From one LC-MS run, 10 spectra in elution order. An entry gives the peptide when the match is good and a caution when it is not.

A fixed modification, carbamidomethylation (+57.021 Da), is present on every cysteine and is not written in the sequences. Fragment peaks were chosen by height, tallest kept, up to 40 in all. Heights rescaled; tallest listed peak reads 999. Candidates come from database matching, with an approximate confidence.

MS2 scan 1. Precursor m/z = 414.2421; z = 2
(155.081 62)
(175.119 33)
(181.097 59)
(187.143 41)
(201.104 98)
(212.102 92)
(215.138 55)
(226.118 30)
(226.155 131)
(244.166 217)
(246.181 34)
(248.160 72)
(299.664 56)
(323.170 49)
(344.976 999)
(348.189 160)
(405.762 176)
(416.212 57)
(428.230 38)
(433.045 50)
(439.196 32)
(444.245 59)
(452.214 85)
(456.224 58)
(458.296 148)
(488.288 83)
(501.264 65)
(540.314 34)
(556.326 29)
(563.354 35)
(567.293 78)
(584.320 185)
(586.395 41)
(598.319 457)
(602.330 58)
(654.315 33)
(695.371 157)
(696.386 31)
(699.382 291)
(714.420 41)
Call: KPNPFPK
Assignment confidence: very likely, 95%
Precursor error: -0.6 ppm
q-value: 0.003
Protein's organism: Aquifex aeolicus
Observed mass: 826.470 Da
Interpreted peaks:
* 244.17 = y2
* 488.29 = y4
* 602.33 = y5
* 699.38 = y6
* 226.16 = b2
* 584.32 = b5
* 323.17 = b3-NH3
* 567.29 = b5-NH3
* 556.33 = a5
* 456.22 = internal-PNPF

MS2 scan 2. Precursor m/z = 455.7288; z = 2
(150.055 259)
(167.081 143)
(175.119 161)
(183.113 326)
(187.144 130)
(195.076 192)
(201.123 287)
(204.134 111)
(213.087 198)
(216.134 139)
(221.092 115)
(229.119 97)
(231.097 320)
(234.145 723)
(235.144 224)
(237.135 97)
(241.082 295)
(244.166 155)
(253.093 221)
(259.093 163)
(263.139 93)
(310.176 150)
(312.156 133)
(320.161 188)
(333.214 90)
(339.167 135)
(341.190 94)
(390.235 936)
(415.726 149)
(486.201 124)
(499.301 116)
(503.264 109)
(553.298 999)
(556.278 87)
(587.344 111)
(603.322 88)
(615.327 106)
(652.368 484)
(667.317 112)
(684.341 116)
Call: EEVYGVSK
Assignment confidence: near certain, 99%
Precursor error: -1.4 ppm
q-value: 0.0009
Protein's organism: Aquifex aeolicus
Observed mass: 909.443 Da
Interpreted peaks:
* 234.15 = y2
* 333.21 = y3
* 390.24 = y4
* 553.30 = y5
* 652.37 = y6
* 259.09 = b2
* 216.13 = y2-H2O
* 241.08 = b2-H2O
* 231.10 = a2
* 201.12 = internal-EV-CO
* 221.09 = internal-YG
* 229.12 = internal-EV
* 235.14 = internal-VY-CO
* 263.14 = internal-VY
* 320.16 = internal-VYG

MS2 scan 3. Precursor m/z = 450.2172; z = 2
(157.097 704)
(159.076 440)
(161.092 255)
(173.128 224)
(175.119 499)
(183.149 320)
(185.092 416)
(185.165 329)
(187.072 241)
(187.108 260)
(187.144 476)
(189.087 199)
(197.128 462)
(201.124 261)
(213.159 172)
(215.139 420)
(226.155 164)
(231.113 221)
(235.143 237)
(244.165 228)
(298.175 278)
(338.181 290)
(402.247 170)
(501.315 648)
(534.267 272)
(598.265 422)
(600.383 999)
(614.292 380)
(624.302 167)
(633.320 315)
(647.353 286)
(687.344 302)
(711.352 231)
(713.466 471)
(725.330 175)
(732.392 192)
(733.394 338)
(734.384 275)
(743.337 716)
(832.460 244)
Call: TSIEM[+15.9949]FR
Assignment confidence: long shot, 35%
Observed mass: 898.420 Da
Interpreted peaks:
* 175.12 = y1
* 598.27 = y4
* 711.35 = y5
* 189.09 = b2
* 725.33 = b6
* 534.27 = y4-CH4SO
* 647.35 = y5-CH4SO
* 734.38 = y6-CH4SO
* 161.09 = a2

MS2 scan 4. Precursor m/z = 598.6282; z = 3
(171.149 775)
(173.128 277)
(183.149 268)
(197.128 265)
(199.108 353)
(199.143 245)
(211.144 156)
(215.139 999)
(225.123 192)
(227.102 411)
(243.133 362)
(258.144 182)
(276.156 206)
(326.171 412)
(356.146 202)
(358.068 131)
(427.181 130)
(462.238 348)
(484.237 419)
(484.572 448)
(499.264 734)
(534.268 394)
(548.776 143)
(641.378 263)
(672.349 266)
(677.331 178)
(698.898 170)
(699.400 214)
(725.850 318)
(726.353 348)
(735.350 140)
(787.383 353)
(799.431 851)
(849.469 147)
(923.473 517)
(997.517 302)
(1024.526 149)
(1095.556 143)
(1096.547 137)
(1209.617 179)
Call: EITPEEATPHQVWEK
Assignment confidence: near certain, 99%
Precursor error: -0.2 ppm
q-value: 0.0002
Protein's organism: Aquifex aeolicus
Observed mass: 1792.863 Da
Interpreted peaks:
* 276.16 = y2
* 462.24 = y3
* 923.47 = y7
* 1024.53 = y8
* 1095.56 = y9
* 677.33 = y11(2+)
* 725.85 = y12(2+)
* 484.24 = y12(3+)
* 243.13 = b2
* 258.14 = y2-H2O
* 225.12 = b2-H2O
* 326.17 = b3-H2O
* 215.14 = a2
* 356.15 = internal-PEE
* 427.18 = internal-PEEA
* 484.57 = y12(3+) 13C
* 726.35 = y12(2+) 13C

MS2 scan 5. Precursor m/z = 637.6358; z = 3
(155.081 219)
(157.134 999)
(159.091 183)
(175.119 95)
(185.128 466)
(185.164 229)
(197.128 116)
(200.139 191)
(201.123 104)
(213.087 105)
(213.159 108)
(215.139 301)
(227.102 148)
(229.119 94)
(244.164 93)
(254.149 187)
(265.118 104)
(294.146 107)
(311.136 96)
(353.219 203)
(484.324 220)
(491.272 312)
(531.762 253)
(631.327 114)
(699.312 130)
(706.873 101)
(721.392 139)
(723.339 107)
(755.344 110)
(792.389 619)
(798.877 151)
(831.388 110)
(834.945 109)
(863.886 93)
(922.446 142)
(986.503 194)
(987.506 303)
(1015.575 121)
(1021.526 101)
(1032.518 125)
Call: ALEAQMSAHTNLYWM[+15.9949]K at M+1
Assignment confidence: long shot, 30%
Observed mass: 1909.886 Da (M+1 peak)
Interpreted peaks:
* 294.15 = y2
* 699.31 = y11(2+)
* 798.88 = y13(2+)
* 185.13 = b2
* 157.13 = a2
* 159.09 = W immonium

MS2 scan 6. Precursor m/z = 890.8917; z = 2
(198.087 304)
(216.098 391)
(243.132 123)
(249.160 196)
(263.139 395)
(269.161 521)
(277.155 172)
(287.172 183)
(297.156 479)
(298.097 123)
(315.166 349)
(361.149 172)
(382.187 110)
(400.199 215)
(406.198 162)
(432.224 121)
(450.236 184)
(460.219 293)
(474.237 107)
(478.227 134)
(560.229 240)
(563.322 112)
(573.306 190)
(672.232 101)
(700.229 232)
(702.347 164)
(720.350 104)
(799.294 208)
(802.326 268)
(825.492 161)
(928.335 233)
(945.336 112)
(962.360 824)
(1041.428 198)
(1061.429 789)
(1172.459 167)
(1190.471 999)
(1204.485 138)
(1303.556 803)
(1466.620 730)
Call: GGTVYLEVCNQCHPF
Assignment confidence: near certain, 99%
Precursor error: -1.1 ppm
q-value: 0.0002
Protein's organism: Aquifex aeolicus
Observed mass: 1779.769 Da
Interpreted peaks:
* 263.14 = y2
* 400.20 = y3
* 560.23 = y4
* 802.33 = y6
* 962.36 = y7
* 1061.43 = y8
* 1190.47 = y9
* 1303.56 = y10
* 1466.62 = y11
* 216.10 = b3
* 315.17 = b4
* 478.23 = b5
* 720.35 = b7
* 382.19 = y3-H2O
* 945.34 = y7-NH3
* 1172.46 = y9-H2O
* 198.09 = b3-H2O
* 297.16 = b4-H2O
* 460.22 = b5-H2O
* 573.31 = b6-H2O
* 702.35 = b7-H2O
* 287.17 = a4
* 450.24 = a5
* 243.13 = internal-LE
* 249.16 = internal-YL-CO
* 277.16 = internal-YL
* 298.10 = internal-CH
* 406.20 = internal-YLE

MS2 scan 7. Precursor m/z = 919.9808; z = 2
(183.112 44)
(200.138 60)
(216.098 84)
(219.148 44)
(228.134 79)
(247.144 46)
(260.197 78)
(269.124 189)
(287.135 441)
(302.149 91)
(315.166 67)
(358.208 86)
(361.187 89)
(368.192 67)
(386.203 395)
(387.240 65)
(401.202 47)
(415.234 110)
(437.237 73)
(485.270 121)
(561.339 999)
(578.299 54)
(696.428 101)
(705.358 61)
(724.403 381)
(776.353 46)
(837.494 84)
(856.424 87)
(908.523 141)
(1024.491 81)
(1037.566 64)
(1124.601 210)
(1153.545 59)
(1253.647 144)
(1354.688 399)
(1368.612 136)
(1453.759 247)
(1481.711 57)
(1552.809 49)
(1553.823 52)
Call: ASQVVTESEALYPGFIK
Assignment confidence: near certain, 99%
Precursor error: +0.5 ppm
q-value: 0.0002
Protein's organism: Aquifex aeolicus
Observed mass: 1837.947 Da
Interpreted peaks:
* 260.20 = y2
* 561.34 = y5
* 724.40 = y6
* 837.49 = y7
* 908.52 = y8
* 1037.57 = y9
* 1124.60 = y10
* 1253.65 = y11
* 1354.69 = y12
* 1453.76 = y13
* 287.14 = b3
* 386.20 = b4
* 485.27 = b5
* 269.12 = b3-H2O
* 368.19 = b4-H2O
* 358.21 = a4
* 200.14 = internal-QV-CO
* 216.10 = internal-SQ
* 228.13 = internal-QV
* 302.15 = internal-PGF
* 315.17 = internal-SQV
* 401.20 = internal-SEAL
* 415.23 = internal-PGFI

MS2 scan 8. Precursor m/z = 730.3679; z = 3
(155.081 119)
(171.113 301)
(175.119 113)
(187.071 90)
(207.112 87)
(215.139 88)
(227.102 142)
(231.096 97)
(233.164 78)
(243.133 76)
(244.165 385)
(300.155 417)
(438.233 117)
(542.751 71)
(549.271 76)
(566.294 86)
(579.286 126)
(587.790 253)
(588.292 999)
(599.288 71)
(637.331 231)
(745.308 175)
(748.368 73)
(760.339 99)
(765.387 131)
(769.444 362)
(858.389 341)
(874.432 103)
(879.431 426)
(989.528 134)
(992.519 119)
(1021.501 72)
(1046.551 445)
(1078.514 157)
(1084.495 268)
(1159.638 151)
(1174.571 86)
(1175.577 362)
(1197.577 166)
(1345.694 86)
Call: SFNMHQLPELINQAQAGYK
Assignment confidence: near certain, 99%
Precursor error: +3.8 ppm
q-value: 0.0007
Protein's organism: Aquifex aeolicus
Observed mass: 2188.082 Da
Interpreted peaks:
* 438.23 = y4
* 566.29 = y5
* 637.33 = y6
* 765.39 = y7
* 879.43 = y8
* 992.52 = y9
* 745.31 = b6
* 858.39 = b7
* 1084.50 = b9
* 542.75 = b9(2+)
* 1197.58 = b10
* 599.29 = b10(2+)
* 549.27 = y5-NH3
* 748.37 = y7-NH3
* 207.11 = a2

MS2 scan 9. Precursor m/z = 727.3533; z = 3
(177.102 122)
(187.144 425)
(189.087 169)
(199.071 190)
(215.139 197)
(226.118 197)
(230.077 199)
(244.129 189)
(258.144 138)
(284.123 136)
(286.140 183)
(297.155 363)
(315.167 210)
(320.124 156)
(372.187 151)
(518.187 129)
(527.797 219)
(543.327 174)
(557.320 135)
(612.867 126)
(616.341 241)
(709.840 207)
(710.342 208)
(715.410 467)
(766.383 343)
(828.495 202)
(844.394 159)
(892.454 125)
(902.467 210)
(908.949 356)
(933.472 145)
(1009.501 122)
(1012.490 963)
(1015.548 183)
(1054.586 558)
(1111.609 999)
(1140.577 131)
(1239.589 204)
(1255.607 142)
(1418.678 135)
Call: ESFN[+0.9840]GILYDKPAYNFCLK
Assignment confidence: very likely, 90%
Precursor error: +3.9 ppm
Protein's organism: Aquifex aeolicus
Observed mass: 2179.038 Da
Interpreted peaks:
* 844.39 = y6
* 1012.49 = y8
* 1140.58 = y9
* 1255.61 = y10
* 1418.68 = y11
* 709.84 = y11(2+)
* 766.38 = y12(2+)
* 908.95 = y15(2+)
* 199.07 = b2-H2O
* 518.19 = b5-H2O
* 189.09 = a2
* 286.14 = internal-N[+0.9840]GI
* 320.12 = internal-FN[+0.9840]G
* 710.34 = y11(2+) 13C

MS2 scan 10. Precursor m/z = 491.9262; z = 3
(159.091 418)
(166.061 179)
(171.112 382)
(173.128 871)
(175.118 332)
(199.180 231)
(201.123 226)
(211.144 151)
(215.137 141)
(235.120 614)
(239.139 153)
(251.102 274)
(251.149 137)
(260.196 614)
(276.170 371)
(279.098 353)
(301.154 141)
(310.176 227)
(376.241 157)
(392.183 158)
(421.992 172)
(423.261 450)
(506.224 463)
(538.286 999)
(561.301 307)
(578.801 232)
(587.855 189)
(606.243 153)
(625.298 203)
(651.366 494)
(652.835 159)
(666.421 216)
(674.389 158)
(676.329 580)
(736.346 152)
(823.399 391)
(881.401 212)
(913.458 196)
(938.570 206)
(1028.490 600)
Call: GIFKDDFLDYLK
Assignment confidence: near certain, 99%
Precursor error: +1.1 ppm
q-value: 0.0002
Protein's organism: Aquifex aeolicus
Observed mass: 1472.757 Da
Interpreted peaks:
* 260.20 = y2
* 423.26 = y3
* 538.29 = y4
* 651.37 = y5
* 913.46 = y7
* 1028.49 = y8
* 578.80 = y9(2+)
* 171.11 = b2
* 561.30 = b5
* 676.33 = b6
* 823.40 = b7
* 251.10 = internal-DY-CO
* 276.17 = internal-FK
* 279.10 = internal-DY
* 392.18 = internal-LDY
* 506.22 = internal-FKDD

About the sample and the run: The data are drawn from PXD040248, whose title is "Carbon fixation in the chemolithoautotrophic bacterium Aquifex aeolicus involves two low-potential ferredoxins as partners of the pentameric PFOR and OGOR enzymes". Source organism: Aquifex aeolicus. Digestion: trypsin. Which instrument and fragmentation? Q Exactive and HCD.